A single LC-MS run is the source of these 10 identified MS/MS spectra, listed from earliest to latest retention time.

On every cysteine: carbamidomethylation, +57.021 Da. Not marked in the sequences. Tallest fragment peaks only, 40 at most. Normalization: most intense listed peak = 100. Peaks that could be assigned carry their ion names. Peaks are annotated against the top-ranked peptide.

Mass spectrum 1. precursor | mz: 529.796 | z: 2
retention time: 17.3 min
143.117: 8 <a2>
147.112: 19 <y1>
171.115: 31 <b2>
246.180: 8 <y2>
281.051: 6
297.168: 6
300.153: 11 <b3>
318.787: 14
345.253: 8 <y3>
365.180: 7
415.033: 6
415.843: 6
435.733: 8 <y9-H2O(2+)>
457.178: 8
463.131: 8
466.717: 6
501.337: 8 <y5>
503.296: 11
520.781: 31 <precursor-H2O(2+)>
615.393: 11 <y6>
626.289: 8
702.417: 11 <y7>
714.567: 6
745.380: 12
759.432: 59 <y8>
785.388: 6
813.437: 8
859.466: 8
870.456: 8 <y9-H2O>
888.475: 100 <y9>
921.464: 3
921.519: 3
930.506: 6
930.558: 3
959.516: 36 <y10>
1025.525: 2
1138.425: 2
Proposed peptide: VAEGSNGVVVK, probability 99%
Formula: C45H79N13O16
Share of listed intensity explained: 71%

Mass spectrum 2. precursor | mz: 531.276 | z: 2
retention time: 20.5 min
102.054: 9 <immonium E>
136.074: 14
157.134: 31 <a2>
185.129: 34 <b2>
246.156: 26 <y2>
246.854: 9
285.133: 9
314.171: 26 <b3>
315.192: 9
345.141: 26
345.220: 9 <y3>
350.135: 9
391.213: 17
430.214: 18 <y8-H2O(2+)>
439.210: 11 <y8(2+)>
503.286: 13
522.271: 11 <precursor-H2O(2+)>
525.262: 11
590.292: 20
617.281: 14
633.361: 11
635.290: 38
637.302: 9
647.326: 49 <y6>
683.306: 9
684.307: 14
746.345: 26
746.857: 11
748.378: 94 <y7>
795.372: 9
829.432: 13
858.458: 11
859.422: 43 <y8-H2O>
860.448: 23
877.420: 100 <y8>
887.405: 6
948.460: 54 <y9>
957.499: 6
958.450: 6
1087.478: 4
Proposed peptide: LAETGMNVAR, probability 99%
Formula: C43H76N14O15S
Share of listed intensity explained: 60%

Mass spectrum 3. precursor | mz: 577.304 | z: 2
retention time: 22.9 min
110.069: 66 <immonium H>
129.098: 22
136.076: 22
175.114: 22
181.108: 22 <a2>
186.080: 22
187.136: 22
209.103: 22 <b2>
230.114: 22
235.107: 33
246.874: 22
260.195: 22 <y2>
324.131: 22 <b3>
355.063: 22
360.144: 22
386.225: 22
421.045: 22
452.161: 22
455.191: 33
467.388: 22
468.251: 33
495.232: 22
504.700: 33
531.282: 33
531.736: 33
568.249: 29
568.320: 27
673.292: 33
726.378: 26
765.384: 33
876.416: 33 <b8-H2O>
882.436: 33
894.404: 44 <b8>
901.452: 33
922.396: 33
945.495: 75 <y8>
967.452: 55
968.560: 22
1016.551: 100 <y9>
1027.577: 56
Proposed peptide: HADCPVITIK, probability 90%
Formula: C50H84N14O15S
Share of listed intensity explained: 31%

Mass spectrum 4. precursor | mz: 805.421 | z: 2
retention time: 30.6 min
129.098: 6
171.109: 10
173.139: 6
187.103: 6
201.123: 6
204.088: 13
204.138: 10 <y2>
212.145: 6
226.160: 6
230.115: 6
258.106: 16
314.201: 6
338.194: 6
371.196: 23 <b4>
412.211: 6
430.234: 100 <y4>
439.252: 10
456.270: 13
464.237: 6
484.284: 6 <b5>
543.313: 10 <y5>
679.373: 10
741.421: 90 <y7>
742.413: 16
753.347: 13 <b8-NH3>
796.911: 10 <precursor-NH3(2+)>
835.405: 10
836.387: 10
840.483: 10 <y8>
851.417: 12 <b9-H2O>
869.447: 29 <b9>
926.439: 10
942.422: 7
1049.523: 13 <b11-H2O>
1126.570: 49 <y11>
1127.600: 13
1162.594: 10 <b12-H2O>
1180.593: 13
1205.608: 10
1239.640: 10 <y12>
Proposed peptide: LGAELGDNVPTLPEGK, probability 90%
Formula: C70H116N18O25
Share of listed intensity explained: 63%

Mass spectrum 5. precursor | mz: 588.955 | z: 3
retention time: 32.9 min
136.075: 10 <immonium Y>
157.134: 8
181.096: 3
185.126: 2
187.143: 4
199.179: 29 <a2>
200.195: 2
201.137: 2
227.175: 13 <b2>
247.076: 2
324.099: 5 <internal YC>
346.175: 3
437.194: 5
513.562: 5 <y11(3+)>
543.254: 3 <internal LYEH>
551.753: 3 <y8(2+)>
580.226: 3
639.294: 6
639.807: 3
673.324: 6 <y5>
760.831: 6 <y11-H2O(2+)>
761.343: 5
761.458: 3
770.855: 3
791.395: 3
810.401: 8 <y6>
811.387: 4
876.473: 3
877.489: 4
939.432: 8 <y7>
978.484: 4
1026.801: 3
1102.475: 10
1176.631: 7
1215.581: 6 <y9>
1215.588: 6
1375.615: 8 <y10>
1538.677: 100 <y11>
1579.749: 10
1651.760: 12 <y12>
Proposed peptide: IIYCLYEHSFYTR, probability 99%
Formula: C83H117N19O22S
Share of listed intensity explained: 67%

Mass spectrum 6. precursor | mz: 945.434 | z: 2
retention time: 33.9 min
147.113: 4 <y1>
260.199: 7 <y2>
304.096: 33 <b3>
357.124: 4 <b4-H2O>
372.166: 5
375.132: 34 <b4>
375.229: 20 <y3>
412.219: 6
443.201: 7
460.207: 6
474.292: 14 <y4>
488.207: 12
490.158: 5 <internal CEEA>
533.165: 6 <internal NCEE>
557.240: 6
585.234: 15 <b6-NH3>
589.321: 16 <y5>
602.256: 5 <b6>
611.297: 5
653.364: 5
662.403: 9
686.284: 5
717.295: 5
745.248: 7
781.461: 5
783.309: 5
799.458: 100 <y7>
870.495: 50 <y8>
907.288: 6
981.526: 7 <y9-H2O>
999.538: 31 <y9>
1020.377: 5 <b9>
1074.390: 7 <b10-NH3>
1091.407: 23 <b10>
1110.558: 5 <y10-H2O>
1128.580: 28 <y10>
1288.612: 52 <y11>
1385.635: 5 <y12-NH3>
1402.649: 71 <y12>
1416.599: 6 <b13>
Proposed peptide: DGMALNCEEAPLDVDIK, probability 99%
Formula: C78H128N20O30S2
Share of listed intensity explained: 85%

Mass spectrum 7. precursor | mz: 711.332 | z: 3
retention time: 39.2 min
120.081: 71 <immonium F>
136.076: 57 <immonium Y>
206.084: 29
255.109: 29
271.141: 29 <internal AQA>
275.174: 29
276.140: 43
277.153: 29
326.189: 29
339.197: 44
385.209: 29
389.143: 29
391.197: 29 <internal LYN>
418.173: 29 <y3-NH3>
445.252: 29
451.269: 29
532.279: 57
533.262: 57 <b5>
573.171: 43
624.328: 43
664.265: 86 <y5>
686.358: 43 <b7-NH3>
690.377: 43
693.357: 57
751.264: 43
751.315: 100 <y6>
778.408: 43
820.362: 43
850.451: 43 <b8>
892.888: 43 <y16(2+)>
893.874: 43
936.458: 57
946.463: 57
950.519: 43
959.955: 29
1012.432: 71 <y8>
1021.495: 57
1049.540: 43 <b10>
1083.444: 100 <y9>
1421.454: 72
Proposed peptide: ALYNALGFAQANFSNDMER, probability 90%
Formula: C93H138N26O30S
Share of listed intensity explained: 43%

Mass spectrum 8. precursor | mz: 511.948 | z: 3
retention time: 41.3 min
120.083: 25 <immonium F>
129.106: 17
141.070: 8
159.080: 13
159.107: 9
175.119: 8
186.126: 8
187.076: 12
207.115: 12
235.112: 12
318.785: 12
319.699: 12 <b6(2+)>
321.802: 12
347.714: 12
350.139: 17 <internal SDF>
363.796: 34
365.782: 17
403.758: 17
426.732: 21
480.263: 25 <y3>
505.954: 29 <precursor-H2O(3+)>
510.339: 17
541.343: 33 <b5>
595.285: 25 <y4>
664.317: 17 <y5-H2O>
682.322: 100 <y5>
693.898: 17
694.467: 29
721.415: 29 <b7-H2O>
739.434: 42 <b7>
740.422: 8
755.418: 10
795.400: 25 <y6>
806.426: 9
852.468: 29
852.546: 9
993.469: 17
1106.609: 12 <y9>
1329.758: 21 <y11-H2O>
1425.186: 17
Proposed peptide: GEIKLPTLSDFWK, probability 99%
Formula: C73H112N16O20
Share of listed intensity explained: 52%

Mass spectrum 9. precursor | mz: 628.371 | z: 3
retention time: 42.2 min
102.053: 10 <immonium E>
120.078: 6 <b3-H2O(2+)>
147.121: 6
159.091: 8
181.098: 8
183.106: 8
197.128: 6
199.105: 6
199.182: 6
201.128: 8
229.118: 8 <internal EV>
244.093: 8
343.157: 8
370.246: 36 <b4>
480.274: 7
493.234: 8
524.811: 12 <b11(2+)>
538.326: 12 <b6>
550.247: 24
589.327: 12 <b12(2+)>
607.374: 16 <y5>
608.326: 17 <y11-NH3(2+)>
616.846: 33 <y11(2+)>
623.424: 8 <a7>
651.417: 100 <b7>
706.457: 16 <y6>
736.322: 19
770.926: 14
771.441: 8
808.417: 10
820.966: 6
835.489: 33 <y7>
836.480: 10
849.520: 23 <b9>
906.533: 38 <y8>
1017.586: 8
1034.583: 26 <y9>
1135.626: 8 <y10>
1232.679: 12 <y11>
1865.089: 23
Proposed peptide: KGAIPALPTQAEVLSLFK, probability 99%
Formula: C88H147N21O24
Share of listed intensity explained: 67%

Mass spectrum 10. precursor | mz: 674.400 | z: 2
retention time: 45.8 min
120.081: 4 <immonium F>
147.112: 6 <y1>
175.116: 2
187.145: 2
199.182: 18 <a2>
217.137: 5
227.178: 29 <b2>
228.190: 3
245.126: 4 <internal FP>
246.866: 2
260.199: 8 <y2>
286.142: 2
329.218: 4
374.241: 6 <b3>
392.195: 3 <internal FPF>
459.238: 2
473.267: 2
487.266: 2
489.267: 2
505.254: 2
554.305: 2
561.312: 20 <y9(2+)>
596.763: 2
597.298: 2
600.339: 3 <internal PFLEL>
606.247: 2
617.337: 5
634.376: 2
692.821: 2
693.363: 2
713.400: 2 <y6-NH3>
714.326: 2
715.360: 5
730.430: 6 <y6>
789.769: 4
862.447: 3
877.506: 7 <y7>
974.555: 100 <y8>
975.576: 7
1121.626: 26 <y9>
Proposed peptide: LIFPFLELDIK, probability 99%
Formula: C68H106N12O16
Share of listed intensity explained: 78%

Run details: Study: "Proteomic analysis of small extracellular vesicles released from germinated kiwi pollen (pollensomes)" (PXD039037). The sample was obtained from Actinidia chinensis. Proteolysis: trypsin. Run on TripleTOF 6600.